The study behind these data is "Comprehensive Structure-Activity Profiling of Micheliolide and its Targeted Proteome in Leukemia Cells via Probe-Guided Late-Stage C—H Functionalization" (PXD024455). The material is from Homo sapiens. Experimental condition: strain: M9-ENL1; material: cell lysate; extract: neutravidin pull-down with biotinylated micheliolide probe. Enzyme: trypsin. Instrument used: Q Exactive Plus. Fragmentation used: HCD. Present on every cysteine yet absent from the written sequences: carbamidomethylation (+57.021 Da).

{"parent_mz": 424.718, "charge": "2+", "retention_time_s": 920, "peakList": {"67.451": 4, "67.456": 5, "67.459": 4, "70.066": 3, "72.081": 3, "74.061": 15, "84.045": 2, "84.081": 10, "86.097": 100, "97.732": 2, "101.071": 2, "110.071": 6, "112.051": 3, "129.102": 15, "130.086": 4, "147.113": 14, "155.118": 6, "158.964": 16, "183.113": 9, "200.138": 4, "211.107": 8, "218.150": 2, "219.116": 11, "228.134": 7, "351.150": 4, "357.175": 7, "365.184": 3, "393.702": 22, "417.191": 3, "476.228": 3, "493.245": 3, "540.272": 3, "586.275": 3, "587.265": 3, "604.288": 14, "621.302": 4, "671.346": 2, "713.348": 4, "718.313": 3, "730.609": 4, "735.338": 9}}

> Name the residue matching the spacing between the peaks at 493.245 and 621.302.
Gap 128.057: glutamine (Q), residue mass 128.059.

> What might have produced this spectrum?
1. LNQQM(ox)AK: 99%

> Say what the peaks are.
84.045 imm Q-NH3
84.081 imm K-NH3
86.097 imm L/I
101.071 imm Q
129.102 y1-H2O
130.086 y1-NH3
147.113 y1
200.138 a2
211.107 b2-NH3
218.150 y2
228.134 b2
365.184 y3
493.245 y4
621.302 y5
671.346 y6-CH4SO
718.313 y6-NH3
735.338 y6

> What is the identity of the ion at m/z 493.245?
m/z 493.245 represents y4, namely the last 4 residues (QMAK), charge 1+.

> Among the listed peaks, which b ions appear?
b2.